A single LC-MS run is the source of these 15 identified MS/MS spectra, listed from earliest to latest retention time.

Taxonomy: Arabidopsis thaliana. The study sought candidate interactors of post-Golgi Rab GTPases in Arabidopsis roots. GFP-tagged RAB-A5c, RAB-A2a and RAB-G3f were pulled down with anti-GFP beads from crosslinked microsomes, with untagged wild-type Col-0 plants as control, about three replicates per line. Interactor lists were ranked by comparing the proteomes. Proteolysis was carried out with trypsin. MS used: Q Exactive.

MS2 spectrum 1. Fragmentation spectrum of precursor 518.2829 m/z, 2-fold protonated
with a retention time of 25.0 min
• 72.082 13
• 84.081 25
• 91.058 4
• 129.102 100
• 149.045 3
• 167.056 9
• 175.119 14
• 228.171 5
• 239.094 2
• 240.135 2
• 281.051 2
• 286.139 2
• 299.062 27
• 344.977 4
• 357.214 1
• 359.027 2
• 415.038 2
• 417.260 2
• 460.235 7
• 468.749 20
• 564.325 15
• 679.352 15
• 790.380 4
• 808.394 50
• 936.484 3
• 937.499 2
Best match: VKEDFNKR
Chance of being right: 0.99
Could also be: none
Mods: none
Elemental formula: C45H74N14O14
Explained intensity: 52%
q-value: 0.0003
Explained peaks:
72.082 Imm-V
84.081 Imm-K-NH3
175.119 y1
228.171 b2
357.214 b3
417.260 y3
460.235 y7-NH3^2
468.749 y7^2
564.325 y4
679.352 y5
790.380 y6-H2O
808.394 y6
936.484 y7

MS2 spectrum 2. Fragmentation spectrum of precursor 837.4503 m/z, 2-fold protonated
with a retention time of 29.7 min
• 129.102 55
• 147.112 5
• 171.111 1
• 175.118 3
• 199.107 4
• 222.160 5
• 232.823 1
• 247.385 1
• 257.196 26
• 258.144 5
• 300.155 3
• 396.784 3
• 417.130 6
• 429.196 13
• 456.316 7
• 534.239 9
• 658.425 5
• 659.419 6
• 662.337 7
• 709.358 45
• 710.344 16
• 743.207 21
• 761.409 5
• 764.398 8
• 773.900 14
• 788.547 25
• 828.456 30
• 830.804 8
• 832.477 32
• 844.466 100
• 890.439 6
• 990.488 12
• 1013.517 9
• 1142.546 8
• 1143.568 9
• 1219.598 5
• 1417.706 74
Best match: KKPTTEVEVKEEEK
Chance of being right: 0.99
Could also be: none
Mods: none
Elemental formula: C72H124N18O27
Explained intensity: 50%
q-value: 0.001
Explained peaks:
129.102 y1-H2O
147.112 y1
257.196 b2
258.144 y2-H2O
300.155 internal-PTT
429.196 internal-PTTE
534.239 y4
662.337 y5
709.358 y12^2
761.409 y6
764.398 b13^2
828.456 prec-H2O^2
890.439 y7
1219.598 y10
1417.706 y12

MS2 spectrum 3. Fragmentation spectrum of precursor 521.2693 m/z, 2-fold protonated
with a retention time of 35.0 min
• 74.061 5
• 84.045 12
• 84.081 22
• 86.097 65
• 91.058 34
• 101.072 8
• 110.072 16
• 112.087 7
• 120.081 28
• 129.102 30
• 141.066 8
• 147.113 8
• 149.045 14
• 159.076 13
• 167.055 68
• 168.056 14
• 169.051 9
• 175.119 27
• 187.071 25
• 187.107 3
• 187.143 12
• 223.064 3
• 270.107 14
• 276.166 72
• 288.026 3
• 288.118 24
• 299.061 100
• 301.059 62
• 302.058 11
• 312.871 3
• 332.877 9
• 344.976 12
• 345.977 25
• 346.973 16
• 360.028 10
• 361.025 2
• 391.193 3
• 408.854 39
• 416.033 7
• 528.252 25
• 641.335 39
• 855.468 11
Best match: GETILHDTR
Chance of being right: 0.99
Could also be: none
Mods: none
Elemental formula: C43H72N14O16
Explained intensity: 39%
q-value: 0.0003
Explained peaks:
74.061 Imm-T
84.045 Imm-E-H2O
86.097 Imm-L/I
110.072 Imm-H
112.087 Imm-R-NH3
159.076 a2
175.119 y1
187.071 b2
270.107 b3-H2O
276.166 y2
288.118 b3
391.193 y3
528.252 y4
641.335 y5
855.468 y7

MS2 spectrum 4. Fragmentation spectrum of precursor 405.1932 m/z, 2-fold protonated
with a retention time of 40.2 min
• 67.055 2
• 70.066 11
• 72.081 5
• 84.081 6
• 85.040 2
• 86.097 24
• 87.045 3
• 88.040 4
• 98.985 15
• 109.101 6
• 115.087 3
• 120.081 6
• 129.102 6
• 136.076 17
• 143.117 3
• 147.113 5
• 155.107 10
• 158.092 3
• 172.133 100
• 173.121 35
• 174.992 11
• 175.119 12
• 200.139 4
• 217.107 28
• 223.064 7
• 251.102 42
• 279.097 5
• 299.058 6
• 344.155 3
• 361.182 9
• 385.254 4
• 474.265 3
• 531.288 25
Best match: DYGIGER
Chance of being right: 0.98
Could also be: none
Mods: none
Elemental formula: C34H52N10O13
Explained intensity: 34%
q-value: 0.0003
Explained peaks:
86.097 Imm-L/I
88.040 a1
136.076 Imm-Y
158.092 y1-NH3
175.119 y1
251.102 a2
279.097 b2
344.155 y3-NH3
361.182 y3
474.265 y4
531.288 y5

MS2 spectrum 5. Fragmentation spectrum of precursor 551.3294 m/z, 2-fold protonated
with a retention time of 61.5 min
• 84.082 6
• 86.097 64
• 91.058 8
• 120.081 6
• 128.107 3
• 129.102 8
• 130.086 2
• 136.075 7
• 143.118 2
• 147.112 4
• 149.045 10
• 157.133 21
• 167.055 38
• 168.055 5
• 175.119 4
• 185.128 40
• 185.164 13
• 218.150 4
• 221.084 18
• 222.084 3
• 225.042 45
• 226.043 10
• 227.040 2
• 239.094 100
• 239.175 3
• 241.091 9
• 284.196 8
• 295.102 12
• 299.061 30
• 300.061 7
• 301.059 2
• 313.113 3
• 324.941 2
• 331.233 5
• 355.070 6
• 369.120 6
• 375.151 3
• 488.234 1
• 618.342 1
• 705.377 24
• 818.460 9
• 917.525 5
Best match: LAVISSAELAK
Chance of being right: 0.99
Could also be: none
Mods: none
Elemental formula: C49H88N12O16
Explained intensity: 37%
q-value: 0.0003
Explained peaks:
84.082 Imm-K-NH3
86.097 Imm-L/I
129.102 y1-H2O
130.086 y1-NH3
147.112 y1
157.133 a2
185.128 b2
218.150 y2
284.196 b3
331.233 y3
375.151 internal-SSAE
618.342 y6
705.377 y7
818.460 y8
917.525 y9

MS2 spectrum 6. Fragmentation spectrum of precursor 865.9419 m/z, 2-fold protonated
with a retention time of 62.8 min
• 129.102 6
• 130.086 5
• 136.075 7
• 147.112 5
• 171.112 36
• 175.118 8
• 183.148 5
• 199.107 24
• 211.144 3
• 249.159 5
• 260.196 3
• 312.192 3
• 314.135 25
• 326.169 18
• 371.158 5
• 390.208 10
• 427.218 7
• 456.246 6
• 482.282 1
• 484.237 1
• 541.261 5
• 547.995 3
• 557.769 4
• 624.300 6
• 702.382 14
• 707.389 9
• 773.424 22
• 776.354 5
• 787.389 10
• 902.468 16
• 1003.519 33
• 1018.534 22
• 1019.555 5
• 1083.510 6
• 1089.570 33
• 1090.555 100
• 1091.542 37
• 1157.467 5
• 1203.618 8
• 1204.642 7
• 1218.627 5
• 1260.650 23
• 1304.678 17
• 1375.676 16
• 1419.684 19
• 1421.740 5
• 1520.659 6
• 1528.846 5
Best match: TPLDSQASLNSEEVIK
Chance of being right: 0.90
Could also be: none
Mods: none
Elemental formula: C73H123N19O29
Explained intensity: 33%
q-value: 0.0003
Explained peaks:
129.102 y1-H2O
130.086 y1-NH3
147.112 y1
171.112 a2
199.107 b2
260.196 y2
312.192 b3
326.169 internal-PLD
427.218 b4
541.261 internal-PLDSQ
624.300 b6-H2O
1018.534 y9
1089.570 y10
1304.678 y12
1419.684 y13

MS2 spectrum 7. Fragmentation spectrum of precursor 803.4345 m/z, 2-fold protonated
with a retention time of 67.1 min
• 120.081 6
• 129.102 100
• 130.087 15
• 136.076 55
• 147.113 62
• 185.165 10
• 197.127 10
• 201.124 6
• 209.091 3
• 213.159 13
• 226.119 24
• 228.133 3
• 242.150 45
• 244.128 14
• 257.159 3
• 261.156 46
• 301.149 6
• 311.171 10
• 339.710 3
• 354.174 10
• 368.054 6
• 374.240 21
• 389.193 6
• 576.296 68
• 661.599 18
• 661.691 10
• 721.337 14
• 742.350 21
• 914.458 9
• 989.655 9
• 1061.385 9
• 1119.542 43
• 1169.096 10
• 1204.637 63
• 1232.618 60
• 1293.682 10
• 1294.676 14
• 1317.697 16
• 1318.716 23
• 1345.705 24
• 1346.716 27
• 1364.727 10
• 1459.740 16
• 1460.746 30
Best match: GALATVDRDYGILNK
Chance of being right: 0.90
Could also be: none
Mods: none
Elemental formula: C70H116N20O23
Explained intensity: 65%
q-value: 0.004
Explained peaks:
129.102 y1-H2O
130.087 y1-NH3
136.076 Imm-Y
147.113 y1
201.124 internal-TV
228.133 internal-LN
242.150 b3
244.128 y2-NH3
261.156 y2
374.240 y3
1119.542 b11
1204.637 a12
1232.618 b12
1293.682 y11
1294.676 y11 iso1
1345.705 b13
1346.716 y12-H2O
1364.727 y12
1459.740 b14

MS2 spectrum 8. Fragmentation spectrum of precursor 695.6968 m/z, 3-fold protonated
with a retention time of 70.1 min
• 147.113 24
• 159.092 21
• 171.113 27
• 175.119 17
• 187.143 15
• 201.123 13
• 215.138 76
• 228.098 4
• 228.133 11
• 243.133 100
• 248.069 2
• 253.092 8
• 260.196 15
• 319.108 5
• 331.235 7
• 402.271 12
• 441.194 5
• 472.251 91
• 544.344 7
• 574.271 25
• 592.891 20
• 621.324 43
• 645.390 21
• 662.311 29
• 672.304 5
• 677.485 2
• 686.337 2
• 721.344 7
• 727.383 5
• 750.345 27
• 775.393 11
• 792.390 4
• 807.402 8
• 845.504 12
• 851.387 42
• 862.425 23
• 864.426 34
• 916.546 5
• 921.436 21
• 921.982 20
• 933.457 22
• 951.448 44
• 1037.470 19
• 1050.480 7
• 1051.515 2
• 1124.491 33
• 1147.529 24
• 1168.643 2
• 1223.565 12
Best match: LEVQYFHDHATVTAAAALK
Chance of being right: 0.99
Could also be: none
Mods: none
Elemental formula: C95H145N25O28
Explained intensity: 33%
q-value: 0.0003
Explained peaks:
147.113 y1
215.138 a2
243.133 b2
260.196 y2
331.235 y3
402.271 y4
544.344 y6
645.390 y7
662.311 b11-H2O^2
845.504 y9
916.546 y10
921.982 y17^2
1168.643 y12

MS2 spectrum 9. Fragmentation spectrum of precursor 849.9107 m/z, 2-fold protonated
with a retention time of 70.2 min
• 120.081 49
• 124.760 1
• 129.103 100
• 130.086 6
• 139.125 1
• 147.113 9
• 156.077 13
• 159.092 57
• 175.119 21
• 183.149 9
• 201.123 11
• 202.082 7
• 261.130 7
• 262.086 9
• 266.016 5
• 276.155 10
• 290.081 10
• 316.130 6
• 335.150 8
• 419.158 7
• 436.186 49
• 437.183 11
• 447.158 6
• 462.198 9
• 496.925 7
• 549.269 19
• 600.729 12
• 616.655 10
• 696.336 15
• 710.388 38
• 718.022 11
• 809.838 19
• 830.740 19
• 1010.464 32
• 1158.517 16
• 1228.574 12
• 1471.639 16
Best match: KVENAFANEFLC(cam)EK
Chance of being right: 0.99
Could also be: none
Mods: carbamidomethylation on C12
Elemental formula: C75H115N19O24S
Explained intensity: 51%
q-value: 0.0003
Explained peaks:
120.081 Imm-F
129.103 y1-H2O
130.086 y1-NH3
147.113 y1
276.155 y2
419.158 y3-NH3
436.186 y3
462.198 internal-ENAF
549.269 y4
696.336 y5
1010.464 y8
1228.574 y10
1471.639 y12

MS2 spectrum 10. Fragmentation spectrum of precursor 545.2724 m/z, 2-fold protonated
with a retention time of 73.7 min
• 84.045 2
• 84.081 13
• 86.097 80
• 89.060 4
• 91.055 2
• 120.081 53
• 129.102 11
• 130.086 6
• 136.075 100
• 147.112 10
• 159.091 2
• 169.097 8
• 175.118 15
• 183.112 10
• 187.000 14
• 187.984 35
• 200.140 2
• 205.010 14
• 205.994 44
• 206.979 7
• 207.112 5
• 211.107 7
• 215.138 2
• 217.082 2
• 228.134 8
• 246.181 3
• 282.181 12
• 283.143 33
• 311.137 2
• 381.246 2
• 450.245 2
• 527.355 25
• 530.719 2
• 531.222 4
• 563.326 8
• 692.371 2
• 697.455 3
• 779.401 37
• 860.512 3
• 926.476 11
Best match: YFSELFQR
Chance of being right: 0.99
Could also be: none
Mods: none
Elemental formula: C52H72N12O14
Explained intensity: 58%
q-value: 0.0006
Explained peaks:
84.045 Imm-E-H2O
86.097 Imm-L/I
120.081 Imm-F
136.075 Imm-Y
175.118 y1
217.082 internal-SE
283.143 a2
311.137 b2
450.245 y3
563.326 y4
692.371 y5
779.401 y6
926.476 y7

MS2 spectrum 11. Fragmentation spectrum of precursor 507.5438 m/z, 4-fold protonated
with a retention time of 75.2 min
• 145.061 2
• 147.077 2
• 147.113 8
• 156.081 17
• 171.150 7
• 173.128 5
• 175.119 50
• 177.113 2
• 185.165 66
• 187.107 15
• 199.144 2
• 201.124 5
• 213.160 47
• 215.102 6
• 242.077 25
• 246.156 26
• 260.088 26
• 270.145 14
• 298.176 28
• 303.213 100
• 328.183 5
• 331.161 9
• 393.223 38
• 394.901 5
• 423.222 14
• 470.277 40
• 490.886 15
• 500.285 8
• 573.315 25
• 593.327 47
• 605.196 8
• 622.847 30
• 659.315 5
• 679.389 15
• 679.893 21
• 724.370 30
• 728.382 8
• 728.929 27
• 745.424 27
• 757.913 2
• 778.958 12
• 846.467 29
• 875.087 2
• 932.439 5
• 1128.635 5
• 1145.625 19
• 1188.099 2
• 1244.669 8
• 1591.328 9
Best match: GSDVIVVLVGNKTDLVDKR
Chance of being right: 0.99
Could also be: none
Mods: none
Elemental formula: C88H155N25O29
Explained intensity: 59%
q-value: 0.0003
Explained peaks:
145.061 b2
171.150 internal-VV-CO
175.119 y1
185.165 internal-VI-CO
187.107 internal-DV-CO
199.144 internal-VV
213.160 internal-VI
215.102 internal-DV
242.077 b3-H2O
260.088 b3
303.213 y2
500.285 y4-NH3
573.315 y10^2
622.847 y11^2
679.389 y12^2
679.893 y12^2 iso1
728.929 y13^2
745.424 y6
846.467 y7
1145.625 y10

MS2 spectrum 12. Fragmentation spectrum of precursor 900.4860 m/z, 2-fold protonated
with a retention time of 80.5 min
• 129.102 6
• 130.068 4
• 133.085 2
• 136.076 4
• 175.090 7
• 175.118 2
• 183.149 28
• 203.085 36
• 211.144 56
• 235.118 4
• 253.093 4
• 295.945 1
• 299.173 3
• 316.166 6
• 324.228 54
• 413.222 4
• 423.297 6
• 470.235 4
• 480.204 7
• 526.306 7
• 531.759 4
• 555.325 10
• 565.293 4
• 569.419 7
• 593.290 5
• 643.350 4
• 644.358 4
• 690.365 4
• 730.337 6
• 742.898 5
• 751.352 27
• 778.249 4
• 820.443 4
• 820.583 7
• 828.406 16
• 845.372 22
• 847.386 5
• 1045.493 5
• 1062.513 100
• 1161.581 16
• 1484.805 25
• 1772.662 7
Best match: MAIPLLVPHMNLHDAK
Chance of being right: 0.99
Could also be: none
Mods: none
Elemental formula: C81H134N22O20S2
Explained intensity: 74%
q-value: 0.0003
Explained peaks:
129.102 y1-H2O
175.090 a2
183.149 internal-IP-CO
203.085 b2
211.144 internal-IP
235.118 internal-PH
253.093 internal-HD
316.166 b3
324.228 internal-IPL
413.222 b4
423.297 internal-PLLV
470.235 y4
480.204 internal-PHMN
526.306 b5
531.759 y9^2
742.898 y13^2
828.406 y7
1045.493 y9-NH3
1062.513 y9
1161.581 y10
1484.805 y13

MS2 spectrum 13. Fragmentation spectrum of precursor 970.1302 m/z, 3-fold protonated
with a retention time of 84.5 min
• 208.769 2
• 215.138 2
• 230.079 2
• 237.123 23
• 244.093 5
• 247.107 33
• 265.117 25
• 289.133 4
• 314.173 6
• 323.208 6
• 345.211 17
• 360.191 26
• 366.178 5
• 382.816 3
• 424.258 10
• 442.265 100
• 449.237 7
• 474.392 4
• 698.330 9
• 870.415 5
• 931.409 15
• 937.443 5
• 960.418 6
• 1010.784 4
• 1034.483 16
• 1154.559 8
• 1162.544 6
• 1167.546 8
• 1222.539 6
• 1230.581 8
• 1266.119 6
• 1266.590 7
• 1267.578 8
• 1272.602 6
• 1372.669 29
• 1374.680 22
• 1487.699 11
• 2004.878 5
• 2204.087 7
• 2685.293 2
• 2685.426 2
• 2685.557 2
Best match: YTLAQDFFNAHLDPIQSGC(cam)C(cam)KPPTK
Chance of being right: 0.90
Could also be: none
Mods: carbamidomethylation on C19 and carbamidomethylation on C20
Elemental formula: C129H194N34O39S2
Explained intensity: 71%
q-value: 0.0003
Explained peaks:
215.138 internal-TL
237.123 a2
244.093 internal-QD
247.107 b2-H2O
265.117 b2
289.133 internal-C(cam)K
323.208 internal-KPP
345.211 y3
360.191 b3-H2O
366.178 internal-HLD
424.258 y4-H2O
442.265 y4
449.237 b4
1034.483 y9
1162.544 y10
1230.581 y21^2
1266.119 y22^2
1372.669 y12
1487.699 y13

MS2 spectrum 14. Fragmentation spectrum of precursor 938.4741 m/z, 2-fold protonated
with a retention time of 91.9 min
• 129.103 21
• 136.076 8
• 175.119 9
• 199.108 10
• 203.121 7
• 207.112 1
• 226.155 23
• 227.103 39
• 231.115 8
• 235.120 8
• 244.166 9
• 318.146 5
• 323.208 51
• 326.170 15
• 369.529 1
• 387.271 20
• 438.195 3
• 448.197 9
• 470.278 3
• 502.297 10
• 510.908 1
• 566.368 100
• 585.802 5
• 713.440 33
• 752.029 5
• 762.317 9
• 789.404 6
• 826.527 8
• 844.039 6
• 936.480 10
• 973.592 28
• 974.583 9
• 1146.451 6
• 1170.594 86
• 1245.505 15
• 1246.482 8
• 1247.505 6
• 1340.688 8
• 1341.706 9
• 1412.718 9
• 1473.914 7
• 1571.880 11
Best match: MVSFAGLPHFTADDVLR
Chance of being right: 0.99
Could also be: none
Mods: none
Elemental formula: C85H130N22O24S
Explained intensity: 27%
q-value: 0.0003
Explained peaks:
175.119 y1
203.121 a2
231.115 b2
318.146 b3
387.271 y3
502.297 y4
585.802 y10^2
789.404 y7
936.480 y8
1170.594 y10
1340.688 y12

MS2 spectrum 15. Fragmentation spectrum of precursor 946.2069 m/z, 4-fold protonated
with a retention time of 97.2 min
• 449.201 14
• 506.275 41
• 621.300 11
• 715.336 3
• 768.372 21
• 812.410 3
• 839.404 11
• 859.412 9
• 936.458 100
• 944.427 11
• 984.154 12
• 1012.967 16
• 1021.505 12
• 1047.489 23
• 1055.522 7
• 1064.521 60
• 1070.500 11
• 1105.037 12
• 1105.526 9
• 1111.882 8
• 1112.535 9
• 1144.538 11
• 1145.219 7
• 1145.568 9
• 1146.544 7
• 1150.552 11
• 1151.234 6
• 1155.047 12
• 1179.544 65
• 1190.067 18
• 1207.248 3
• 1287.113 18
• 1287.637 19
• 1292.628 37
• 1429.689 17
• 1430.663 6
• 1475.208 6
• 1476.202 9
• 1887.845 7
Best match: YGLDGNTIDFIGHAVALHTNDQHLDQPAFDTVMR
Chance of being right: 0.90
Could also be: none
Mods: none
Elemental formula: C166H249N47O53S
Explained intensity: 76%
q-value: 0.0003
Explained peaks:
449.201 b4
506.275 y4
621.300 y5
715.336 y12^2
768.372 y6
839.404 y7
936.458 y8
944.427 y16^2
1012.967 y17^2
1047.489 y9-NH3
1055.522 b20^2
1064.521 y9
1105.037 y19^2
1111.882 y30^3
1145.568 y20-H2O^2
1179.544 y10
1190.067 y21^2
1287.113 y23^2
1292.628 y11
1429.689 y12
1887.845 y16